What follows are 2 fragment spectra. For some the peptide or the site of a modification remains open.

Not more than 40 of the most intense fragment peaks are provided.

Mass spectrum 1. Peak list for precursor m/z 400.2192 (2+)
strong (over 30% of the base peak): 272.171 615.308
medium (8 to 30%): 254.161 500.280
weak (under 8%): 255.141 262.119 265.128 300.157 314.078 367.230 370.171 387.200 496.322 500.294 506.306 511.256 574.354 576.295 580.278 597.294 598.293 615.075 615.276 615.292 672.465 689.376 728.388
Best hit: ALDDPIR
Confidence: moderate, 80%
Also possible: ALDDIPR - very low, 10%
The order of two neighbouring residues is in doubt.
Neutral mass: 798.424 Da
Explained peaks, assuming the first: 500.280 = y4, 615.308 = y5, 728.388 = y6, 300.157 = b3, 597.294 = y5-H2O, 598.293 = y5-NH3

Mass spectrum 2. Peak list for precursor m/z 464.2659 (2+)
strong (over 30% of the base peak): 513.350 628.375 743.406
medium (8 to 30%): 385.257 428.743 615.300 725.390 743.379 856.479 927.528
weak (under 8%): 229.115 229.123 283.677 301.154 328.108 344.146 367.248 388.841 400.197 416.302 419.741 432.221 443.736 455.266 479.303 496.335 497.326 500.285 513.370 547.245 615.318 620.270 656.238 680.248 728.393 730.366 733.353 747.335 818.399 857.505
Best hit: ALDDPIRK
Confidence: very high, 99%
Modifications: none | Theoretical neutral mass: 926.5185 Da | Explained intensity: 71% | Backbone bonds with an ion: 5 of 7 | From protein: Probable peptidoglycan D,D-transpeptidase FtsI (ftsI, B8H0A0) | Neutral mass: 926.517 Da
Explained peaks: 416.302 = y3, 513.350 = y4, 628.375 = y5, 743.406 = y6, 856.479 = y7, 428.743 = y7^2, 725.390 = y6-H2O, 419.741 = y7-H2O^2, 455.266 = parent-H2O^2, 927.528 = parent, 229.115 = int LD, 344.146 = int LDD

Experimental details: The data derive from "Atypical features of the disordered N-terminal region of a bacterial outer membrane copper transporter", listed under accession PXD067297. Sample species: Caulobacter vibrioides NA1000. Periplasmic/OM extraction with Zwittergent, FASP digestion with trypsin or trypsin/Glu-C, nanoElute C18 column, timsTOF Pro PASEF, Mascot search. Experimental condition: strain: NA1000; medium: PYE. Enzymatic digestion was performed using trypsin. Measurements were performed with timsTOF Pro as the instrument.